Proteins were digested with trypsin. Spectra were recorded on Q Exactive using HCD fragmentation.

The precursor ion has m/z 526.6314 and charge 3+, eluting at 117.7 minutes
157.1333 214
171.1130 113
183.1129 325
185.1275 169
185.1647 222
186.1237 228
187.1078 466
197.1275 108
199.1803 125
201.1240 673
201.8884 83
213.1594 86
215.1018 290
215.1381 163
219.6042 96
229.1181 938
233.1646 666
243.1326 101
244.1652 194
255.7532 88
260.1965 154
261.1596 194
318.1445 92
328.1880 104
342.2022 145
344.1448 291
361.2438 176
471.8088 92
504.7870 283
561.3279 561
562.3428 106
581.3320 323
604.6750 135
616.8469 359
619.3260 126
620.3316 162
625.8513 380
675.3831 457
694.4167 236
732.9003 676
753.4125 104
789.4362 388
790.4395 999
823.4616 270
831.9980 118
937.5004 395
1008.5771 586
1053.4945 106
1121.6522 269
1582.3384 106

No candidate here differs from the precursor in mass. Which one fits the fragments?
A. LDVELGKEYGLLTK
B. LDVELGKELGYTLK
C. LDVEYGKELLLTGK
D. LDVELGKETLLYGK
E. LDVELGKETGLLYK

Choose B, LDVELGKELGYTLK. Ion types: b and y; matched: 12 for A, 14 for B, 7 for C, 11 for D and 11 for E.

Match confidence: high, 99%
Ion assignments:
  229.1181 b(2)+
  732.9003 y(13)++
  201.1240 a(2)+
  1008.5771 y(9)+
  561.3279 y(10)++
  187.1078 internal-DV-CO
  675.3831 y(12)++
  625.8513 y(11)++
  616.8469 y(11)-H2O++
  581.3320 y(5)+
  344.1448 internal-DVE
  215.1018 internal-DV
  504.7870 y(9)++
  823.4616 y(7)+
  1121.6522 y(10)+
  694.4167 y(6)+
  186.1237 internal-GK
  361.2438 y(3)+
  215.1381 internal-TL
  260.1965 y(2)+
  342.2022 internal-VEL
  171.1130 internal-LG
  197.1275 internal-TL-H2O
  328.1880 b(3)+
  243.1326 internal-EL